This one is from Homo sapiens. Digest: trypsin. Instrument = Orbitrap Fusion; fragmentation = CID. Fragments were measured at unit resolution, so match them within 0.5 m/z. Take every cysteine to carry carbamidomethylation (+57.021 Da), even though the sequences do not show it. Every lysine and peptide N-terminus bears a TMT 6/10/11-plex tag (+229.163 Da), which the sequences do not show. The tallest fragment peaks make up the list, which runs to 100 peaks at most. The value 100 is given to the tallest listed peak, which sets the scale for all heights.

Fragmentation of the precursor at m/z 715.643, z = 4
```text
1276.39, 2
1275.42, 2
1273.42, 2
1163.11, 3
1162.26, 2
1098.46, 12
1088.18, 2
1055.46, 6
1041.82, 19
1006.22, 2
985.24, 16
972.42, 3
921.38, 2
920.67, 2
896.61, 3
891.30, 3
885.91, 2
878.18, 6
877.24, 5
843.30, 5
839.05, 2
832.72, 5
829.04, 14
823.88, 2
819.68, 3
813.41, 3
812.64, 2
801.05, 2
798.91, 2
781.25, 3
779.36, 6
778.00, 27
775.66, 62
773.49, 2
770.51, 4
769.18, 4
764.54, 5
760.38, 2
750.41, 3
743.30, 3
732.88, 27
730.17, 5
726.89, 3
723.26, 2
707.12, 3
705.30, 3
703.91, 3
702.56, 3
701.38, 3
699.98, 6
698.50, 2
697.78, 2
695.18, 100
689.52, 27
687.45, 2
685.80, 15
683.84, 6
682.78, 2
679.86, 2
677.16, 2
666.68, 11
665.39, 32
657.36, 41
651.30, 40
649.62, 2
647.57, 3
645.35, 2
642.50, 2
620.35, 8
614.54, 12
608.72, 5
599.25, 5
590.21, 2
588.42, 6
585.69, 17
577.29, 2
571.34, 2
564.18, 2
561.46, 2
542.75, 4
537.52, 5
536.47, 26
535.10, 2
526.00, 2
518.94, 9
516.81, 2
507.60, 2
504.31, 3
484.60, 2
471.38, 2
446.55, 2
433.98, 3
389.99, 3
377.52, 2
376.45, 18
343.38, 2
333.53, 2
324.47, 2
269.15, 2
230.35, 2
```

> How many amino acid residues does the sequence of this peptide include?
18 residues in total.

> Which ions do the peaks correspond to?
695.18 [b14(3+)], 775.66 [b16(3+)], 657.36 [b13(3+)], 651.30 [b13-H2O(3+)], 665.39 [y3], 732.88 [b15(3+)], 536.47 [y2], 1041.82 [b14(2+)], 376.45 [y1], 585.69 [b11(3+)], 985.24 [b13(2+)], 829.04 [b17(3+) or y17-H2O(3+)], 1098.46 [b15(2+)], 614.54 [b12(3+)], 518.94 [b9(3+)], 832.72 [y10(2+)], 537.52 [y2+i], 896.61 [y11(2+)], 377.52 [y1+i]

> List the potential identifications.
QHLEETTQKAESQLLECK 99%